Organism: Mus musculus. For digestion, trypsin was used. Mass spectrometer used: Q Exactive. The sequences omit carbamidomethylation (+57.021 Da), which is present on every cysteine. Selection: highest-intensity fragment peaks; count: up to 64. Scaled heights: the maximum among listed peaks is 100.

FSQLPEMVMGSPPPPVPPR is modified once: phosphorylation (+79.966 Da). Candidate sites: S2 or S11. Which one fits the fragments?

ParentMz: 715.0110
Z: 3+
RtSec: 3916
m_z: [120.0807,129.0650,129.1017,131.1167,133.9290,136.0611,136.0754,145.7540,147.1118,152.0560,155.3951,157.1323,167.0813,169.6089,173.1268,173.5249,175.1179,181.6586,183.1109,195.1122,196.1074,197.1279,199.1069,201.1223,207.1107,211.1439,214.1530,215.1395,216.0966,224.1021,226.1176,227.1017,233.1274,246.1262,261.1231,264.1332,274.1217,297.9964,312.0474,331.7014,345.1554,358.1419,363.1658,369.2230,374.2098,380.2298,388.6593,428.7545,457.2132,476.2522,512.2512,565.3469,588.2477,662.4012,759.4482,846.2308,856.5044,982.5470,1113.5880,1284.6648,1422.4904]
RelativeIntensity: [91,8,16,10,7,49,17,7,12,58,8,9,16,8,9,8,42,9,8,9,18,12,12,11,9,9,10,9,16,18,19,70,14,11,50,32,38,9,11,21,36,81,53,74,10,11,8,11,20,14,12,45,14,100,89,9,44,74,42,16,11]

It sits on S11: FSQLPEMVMGS[Phospho]PPPPVPPR. For b(3) at 363.1658, b(4) at 476.2522 and y(9)²⁺ at 512.2512, S11 gives a match and placement on S2 gives none.

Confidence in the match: 0.99
Identified fragments: y(6) (662.4012) | immonium F (120.0807) | y(7) (759.4482) | PEM internal (358.1419) | y(3) (369.2230) | y(10)-H3PO4 (982.5470) | PE internal (227.1017) | b(3) (363.1658) | y(5) (565.3469) | y(8) (856.5044) | y(1) (175.1179) | y(11)-H3PO4 (1113.5880) | b(3)-H2O (345.1554) | y(6)²⁺ (331.7014) | PEMV internal (457.2132) | SQ internal (216.0966) | PEMVM internal (588.2477) | b(4) (476.2522) | PE-CO internal (199.1069) | y(9)²⁺ (512.2512) | PV internal (197.1279) | y(8)²⁺ (428.7545) | y(7)²⁺ (380.2298) | PP internal (195.1122) | LP internal (211.1439) | a(2) (207.1107)